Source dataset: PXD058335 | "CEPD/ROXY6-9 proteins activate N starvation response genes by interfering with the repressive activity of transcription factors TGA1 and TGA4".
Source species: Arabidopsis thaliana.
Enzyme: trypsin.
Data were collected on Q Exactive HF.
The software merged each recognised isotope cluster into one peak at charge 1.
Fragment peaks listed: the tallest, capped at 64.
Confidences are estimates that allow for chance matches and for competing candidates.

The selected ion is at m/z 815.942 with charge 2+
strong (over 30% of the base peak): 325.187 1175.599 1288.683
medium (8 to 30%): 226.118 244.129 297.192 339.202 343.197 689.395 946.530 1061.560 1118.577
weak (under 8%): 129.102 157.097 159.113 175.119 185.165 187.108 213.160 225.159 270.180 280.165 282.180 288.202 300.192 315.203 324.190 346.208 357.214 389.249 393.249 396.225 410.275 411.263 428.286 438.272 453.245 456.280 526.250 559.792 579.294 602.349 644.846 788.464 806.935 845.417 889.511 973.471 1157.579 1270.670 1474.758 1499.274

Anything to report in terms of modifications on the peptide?
Yep: deamidation on N8.

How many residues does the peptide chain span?
17 amino acid residues.

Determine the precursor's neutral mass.
Evaluating 2 × (m/z − 1.00728) gives 1629.869 Da.

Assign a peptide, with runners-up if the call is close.
GVSVLGGN[+0.9840]GTVSNVTLR
Match confidence: 99%
Not ruled out: none in contention

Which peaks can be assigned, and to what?
129.102 a2 | 157.097 b2 | 159.113 int. VS-CO | 175.119 y1 | 185.165 int. VL-CO | 187.108 int. VS | 213.160 int. VL | 226.118 b3-H2O | 244.129 b3 | 270.180 int. VLG | 282.180 int. SVL-H2O | 288.202 y2 | 300.192 int. SVL | 315.203 a4 | 325.187 b4-H2O | 343.197 b4 | 357.214 int. SVLG | 389.249 y3 | 428.286 a5 | 438.272 b5-H2O | 456.280 b5 | 559.792 y11++ | 579.294 y12-H2O++ | 644.846 y13++ | 689.395 y6 | 788.464 y7 | 806.935 parent-H2O++ | 889.511 y8 | 946.530 y9 | 1061.560 y10 | 1118.577 y11 | 1157.579 y12-H2O | 1175.599 y12 | 1270.670 y13-H2O | 1288.683 y13